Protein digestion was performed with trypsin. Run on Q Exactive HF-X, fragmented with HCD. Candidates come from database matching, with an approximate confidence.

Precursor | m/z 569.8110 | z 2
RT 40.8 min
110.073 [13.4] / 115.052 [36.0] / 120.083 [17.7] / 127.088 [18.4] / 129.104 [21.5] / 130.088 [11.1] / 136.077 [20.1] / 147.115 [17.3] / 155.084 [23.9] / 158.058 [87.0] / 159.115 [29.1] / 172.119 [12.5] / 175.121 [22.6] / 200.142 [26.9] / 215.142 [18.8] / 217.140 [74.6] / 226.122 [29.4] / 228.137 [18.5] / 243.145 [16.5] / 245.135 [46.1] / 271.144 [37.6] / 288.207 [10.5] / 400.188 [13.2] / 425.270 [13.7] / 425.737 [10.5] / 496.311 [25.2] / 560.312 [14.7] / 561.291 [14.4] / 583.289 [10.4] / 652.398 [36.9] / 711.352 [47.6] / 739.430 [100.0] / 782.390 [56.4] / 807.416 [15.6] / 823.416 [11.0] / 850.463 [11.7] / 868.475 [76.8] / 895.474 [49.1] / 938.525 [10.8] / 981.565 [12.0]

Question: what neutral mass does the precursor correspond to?
A neutral mass of 1137.607 Da follows from (m/z − 1.00728) × 2.

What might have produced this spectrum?
[Carbamyl]-NIESGVAHIR (high)

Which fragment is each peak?
  110.073 immonium H
  158.058 b1
  175.121 y1
  228.137 GVA internal
  243.145 a2
  271.144 b2
  288.207 y2
  400.188 b3
  425.270 y3
  425.737 y8-H2O++
  496.311 y4
  561.291 prec-NH3++
  652.398 y6
  739.430 y7
  850.463 y8-H2O
  868.475 y8
  981.565 y9

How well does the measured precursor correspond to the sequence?
Referenced to the computed m/z of 569.8018, the error is +16.1 ppm.